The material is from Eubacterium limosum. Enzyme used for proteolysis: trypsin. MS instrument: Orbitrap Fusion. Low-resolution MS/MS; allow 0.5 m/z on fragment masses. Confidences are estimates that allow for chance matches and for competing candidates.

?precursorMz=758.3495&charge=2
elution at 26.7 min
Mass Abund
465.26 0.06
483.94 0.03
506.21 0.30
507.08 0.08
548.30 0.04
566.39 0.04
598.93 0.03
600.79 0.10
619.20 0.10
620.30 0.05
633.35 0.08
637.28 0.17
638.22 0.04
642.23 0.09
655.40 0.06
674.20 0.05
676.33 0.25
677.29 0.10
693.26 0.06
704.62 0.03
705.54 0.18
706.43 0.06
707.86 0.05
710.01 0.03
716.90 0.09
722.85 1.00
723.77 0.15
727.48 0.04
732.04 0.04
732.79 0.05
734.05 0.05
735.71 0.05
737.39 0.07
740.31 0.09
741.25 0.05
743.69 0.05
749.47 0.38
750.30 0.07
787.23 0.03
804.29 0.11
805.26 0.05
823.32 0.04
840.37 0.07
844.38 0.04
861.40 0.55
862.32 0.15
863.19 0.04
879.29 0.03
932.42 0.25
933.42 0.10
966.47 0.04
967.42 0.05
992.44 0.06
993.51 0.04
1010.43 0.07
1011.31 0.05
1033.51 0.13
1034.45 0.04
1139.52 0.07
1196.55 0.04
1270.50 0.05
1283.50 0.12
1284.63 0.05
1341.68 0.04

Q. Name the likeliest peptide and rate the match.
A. MTSYTAGQGIEMAR (0.99)

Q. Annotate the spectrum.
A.
  465.26 b4-H2O+
  506.21 y4+
  507.08 y4+ isotope
  619.20 y5+
  620.30 y5+ isotope
  633.35 y12-H2O++
  637.28 b6-H2O+
  642.23 y12++
  676.33 y6+
  677.29 y6+ isotope
  749.47 p-H2O++
  804.29 y7+
  805.26 y7+ isotope
  823.32 b8-NH3+
  840.37 b8+
  844.38 y8-NH3+
  861.40 y8+
  862.32 y8+ isotope
  879.29 b9-H2O+
  932.42 y9+
  933.42 y9+ isotope
  992.44 b10-H2O+
  1010.43 b10+
  1011.31 b10+ isotope
  1033.51 y10+
  1034.45 y10+ isotope
  1139.52 b11+
  1196.55 y11+
  1270.50 b12+
  1283.50 y12+
  1284.63 y12+ isotope
  1341.68 b13+

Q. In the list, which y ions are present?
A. y4, y5, y6, y7, y8, y9, y10, y11 and y12.

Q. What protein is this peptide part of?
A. Solute-binding protein family 5 domain-containing protein (B2M23_08295, A0AAC9QU12), residues 210 to 223 (not unique: other genes encoding it, 2).

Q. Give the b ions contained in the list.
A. b8, b10, b11, b12 and b13.